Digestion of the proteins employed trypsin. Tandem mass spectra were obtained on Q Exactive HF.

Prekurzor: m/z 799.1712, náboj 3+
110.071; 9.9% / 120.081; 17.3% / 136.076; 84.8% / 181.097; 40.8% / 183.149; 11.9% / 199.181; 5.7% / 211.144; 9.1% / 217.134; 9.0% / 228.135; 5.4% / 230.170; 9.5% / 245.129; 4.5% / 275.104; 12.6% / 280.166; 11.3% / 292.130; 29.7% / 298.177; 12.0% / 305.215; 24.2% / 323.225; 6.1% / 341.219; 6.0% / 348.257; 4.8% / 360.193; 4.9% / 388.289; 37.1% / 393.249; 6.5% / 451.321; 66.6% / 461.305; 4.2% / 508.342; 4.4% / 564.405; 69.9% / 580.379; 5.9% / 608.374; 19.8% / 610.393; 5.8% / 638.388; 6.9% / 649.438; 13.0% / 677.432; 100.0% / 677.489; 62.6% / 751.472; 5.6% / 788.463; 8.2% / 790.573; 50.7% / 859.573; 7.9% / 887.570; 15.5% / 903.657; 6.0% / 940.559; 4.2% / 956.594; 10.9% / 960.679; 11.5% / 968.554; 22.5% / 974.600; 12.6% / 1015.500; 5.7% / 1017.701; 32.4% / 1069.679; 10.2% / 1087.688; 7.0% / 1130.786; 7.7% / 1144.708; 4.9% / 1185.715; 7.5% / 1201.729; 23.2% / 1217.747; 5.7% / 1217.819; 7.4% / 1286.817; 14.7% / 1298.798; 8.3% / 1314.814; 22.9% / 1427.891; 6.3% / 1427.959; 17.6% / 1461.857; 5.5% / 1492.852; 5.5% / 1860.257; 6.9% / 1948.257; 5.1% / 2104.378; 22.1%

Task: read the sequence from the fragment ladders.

Precursor (3+) at m/z 799.1712: neutral mass 2394.492 Da.

y ions read from the C-terminal end; the starting point is water plus a proton (19.018):
y1 451.321: +432.303 = K(+304.21)
y2 564.405: +113.084 = L/I
y3 677.489: +113.084 = L/I
y4 790.573: +113.084 = L/I
y5 903.657: +113.084 = L/I
y6 960.679: +57.022 = G
y7 1017.701: +57.022 = G
y8 1130.786: +113.085 = L/I
y9 1217.819: +87.033 = S
y11 1427.959: +210.140 = a gap that could be L/I + P
y12 1860.257: +432.298 = K(+304.21)
y14 2104.378: +244.121 = a gap that could be F + P, or L/I + M
What is left from the last y ion to MH+: 291.12 = a gap that could be Q + Y

In the b series, reading runs from the N-terminus and begins at a proton (1.007):
b2 292.130: +291.123 = a gap that could be Q + Y
b 968.554: +676.424 = a stretch that the mass alone does not identify
b 1492.852: +524.298 = a stretch that the mass alone does not identify

From these steps alone: <gap 291.123><gap 244.121>K(+304.21)<gap 210.140>SLGGLLLLK(+304.21). Mass does not tell L from I, so L stands for either.

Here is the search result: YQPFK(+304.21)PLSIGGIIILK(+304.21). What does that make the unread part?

YQ accounts for the 291.123 gap (calc. 291.122).
PF accounts for the 244.121 gap (calc. 244.121).
PL accounts for the 210.140 gap (calc. 210.137).
The whole peptide comes to 2394.490 Da, against 2394.492 measured.

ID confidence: high
Fragment annotation:
F immonium 120.08
Y immonium 136.08
internal PL-CO 183.15
internal PL 211.14
internal PF-CO 217.13
internal IGG 228.14
internal PF 245.13
b2-NH3 275.10
internal PLS-H2O 280.17
b2 292.13
internal PLS 298.18
intact tag 305.22
internal IGGI 341.22
y1 451.32
y2 564.41
internal FK(+304.21) 580.38
internal PFK(+304.21) 677.43
y3 677.49
y4 790.57
internal PFK(+304.21)PL 887.57
y5 903.66
a5 940.56
y6 960.68
b5 968.55
internal PFK(+304.21)PLS 974.60
y7 1017.70
y8 1130.79
y9 1217.82
y11 1427.96
b11 1492.85
y12 1860.26
y14 2104.38